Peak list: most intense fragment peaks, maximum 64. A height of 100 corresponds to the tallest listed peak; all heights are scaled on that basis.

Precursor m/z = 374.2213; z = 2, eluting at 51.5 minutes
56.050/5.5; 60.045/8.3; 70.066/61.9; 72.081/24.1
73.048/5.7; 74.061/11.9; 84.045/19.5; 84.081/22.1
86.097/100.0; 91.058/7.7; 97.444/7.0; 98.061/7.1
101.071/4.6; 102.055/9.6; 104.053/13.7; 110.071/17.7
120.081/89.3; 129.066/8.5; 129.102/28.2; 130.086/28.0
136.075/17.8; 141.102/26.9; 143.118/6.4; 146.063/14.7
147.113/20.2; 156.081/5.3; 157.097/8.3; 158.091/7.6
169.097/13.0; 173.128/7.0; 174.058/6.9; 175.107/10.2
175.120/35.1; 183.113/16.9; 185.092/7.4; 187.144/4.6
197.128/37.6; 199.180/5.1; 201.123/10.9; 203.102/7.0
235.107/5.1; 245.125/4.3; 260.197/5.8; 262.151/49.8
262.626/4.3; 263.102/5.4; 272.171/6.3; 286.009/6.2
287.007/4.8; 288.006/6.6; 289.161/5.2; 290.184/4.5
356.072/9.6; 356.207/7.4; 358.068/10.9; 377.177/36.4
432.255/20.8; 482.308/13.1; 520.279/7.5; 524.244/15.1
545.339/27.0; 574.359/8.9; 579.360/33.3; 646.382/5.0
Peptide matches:
- TTLSGLR (0.95)
Molecular formula: C31H58N10O11; Share of listed intensity explained: 23%; Backbone bonds with an ion: 4 of 6; Source protein: Microtubule-associated serine/threonine-protein kinase 1 (Mast1, Q9R1L5); Organism: Mus musculus; Order not shown by the fragments: S4-L6
Peak assignments:
60.05 S immonium
74.06 a1
86.10 L/I immonium
158.09 y1-17
175.11 a2
175.12 y1
185.09 b2-18
203.10 b2
432.26 y4
545.34 y5
646.38 y6

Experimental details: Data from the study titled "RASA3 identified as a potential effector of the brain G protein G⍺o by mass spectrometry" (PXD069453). Organism of origin: Mus musculus. Recorded for this sample: material: whole brain lysate immunoprecipitate; treatment: control IgG IP; extract: gel plug in-gel tryptic digest. The digest was prepared with trypsin. Spectra were acquired by HCD fragmentation; the instrument was Q Exactive Plus.